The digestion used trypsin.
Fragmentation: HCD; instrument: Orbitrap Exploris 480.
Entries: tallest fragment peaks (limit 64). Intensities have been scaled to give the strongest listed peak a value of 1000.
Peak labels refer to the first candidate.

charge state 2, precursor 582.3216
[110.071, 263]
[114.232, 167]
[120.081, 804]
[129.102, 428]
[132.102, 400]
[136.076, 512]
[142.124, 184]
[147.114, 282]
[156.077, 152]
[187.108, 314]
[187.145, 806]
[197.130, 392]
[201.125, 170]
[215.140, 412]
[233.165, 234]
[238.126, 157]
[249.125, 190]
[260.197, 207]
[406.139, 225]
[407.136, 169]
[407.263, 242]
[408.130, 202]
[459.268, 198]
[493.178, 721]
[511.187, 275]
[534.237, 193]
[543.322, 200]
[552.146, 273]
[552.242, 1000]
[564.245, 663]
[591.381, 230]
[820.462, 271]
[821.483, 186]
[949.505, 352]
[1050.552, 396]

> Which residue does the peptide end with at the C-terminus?
Lysine, i.e. K.

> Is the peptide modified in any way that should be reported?
No, none to report.

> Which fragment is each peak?
y1 +K = 147.114 | y2 +I = 260.197 | y3 +F = 407.263 | y5 +LA = 591.381 | y7 +ND = 820.462 | y8 +E = 949.505 | y9 +T = 1050.552 | b2 +LT = 215.140 | y1-H2O = 129.102 | b2-H2O = 197.130 | a2 = 187.145 | immonium F = 120.081

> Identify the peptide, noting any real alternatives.
1. LTENDLAFIK (confidence 0.99)

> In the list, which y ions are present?
y1, y2, y3, y5, y7, y8 and y9.

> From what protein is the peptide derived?
Elongation factor 2b (eef2b, Q6P3J5), residues 81 to 90.